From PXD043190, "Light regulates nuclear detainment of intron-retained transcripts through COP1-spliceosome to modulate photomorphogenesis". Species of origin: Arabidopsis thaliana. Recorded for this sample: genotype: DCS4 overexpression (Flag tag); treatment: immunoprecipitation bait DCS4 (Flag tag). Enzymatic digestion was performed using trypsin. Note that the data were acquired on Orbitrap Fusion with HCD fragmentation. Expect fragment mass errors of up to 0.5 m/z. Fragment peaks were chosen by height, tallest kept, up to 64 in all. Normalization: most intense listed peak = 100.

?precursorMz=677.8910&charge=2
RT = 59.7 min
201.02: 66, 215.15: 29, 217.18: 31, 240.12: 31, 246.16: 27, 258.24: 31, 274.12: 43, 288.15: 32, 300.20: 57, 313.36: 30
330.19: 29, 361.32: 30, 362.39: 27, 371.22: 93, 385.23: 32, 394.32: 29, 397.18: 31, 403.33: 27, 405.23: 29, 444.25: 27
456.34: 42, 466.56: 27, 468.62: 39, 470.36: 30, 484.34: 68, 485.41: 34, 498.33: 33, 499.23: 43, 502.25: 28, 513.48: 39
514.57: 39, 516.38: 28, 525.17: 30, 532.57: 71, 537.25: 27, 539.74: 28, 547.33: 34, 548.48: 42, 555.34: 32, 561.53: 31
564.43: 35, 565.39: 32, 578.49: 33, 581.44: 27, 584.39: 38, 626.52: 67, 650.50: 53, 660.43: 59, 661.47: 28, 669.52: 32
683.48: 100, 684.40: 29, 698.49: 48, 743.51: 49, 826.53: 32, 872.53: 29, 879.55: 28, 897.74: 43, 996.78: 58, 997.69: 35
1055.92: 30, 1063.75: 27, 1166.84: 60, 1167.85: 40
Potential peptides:
1. AVEAIKPGMVLGLG (99%)
PTMs: none | Molecular formula: C61H107N15O17S | Precursor mass error: -1.2 ppm | Explained intensity: 24% | Backbone bonds with an ion: 8 of 13 | Precursor neutral mass: 1353.767 Da | Order not fixed by the main ion series: A1-E3, P7-M9, L13-G14
What each peak is: 246.16 is y_3+, 743.51 is y_8+, 1055.92 is y_11+, 300.20 is b_3+, 371.22 is b_4+, 484.34 is b_5+, 897.74 is b_9+, 996.78 is b_10+, 1166.84 is b_12+, 879.55 is b_9-H2O+, 997.69 is b_10+ iso1, 1167.85 is b_12+ iso1